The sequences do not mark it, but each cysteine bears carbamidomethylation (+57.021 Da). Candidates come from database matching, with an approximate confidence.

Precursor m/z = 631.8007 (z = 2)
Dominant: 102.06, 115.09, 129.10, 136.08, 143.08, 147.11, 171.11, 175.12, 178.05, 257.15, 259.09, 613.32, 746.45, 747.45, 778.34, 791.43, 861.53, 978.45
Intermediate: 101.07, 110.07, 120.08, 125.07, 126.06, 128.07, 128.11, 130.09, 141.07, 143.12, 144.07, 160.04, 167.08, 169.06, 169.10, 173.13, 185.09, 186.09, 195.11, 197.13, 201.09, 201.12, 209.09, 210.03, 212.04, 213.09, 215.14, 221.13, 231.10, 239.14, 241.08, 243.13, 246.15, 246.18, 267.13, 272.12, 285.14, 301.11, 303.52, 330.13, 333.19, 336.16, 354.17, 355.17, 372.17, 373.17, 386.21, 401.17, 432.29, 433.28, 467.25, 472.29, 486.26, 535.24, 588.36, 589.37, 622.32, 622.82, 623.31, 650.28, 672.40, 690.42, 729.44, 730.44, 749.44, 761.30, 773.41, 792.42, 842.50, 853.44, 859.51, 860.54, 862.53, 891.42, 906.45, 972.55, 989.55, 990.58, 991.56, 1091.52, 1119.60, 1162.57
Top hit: [Acetyl]-EISIQDSDGTR
Match confidence: fair, 75%
Fragment annotation: 978.45 [y9], 102.06 [imm E], 257.15 [a2], 175.12 [y1], 778.34 [y7], 613.32 [b5], 354.17 [b3-H2O], 144.07 [a1], 891.42 [y8], 650.28 [y6], 101.07 [imm Q], 333.19 [y3], 1091.52 [y10], 372.17 [b3], 535.24 [y5], 285.14 [b2], 267.13 [b2-H2O], 761.30 [y7-NH3], 467.25 [b4-H2O]

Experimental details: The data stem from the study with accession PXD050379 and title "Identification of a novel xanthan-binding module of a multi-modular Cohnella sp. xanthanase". Sampled organism(s): Cohnella sp. Experimental condition: strain: 56 VKM B-36720; genome: JAZDQE000000000; material: culture supernatant (secretome); extract: in-gel tryptic digest. The digesting enzyme was trypsin. Tandem mass spectra were obtained on Q Exactive HF by means of HCD fragmentation.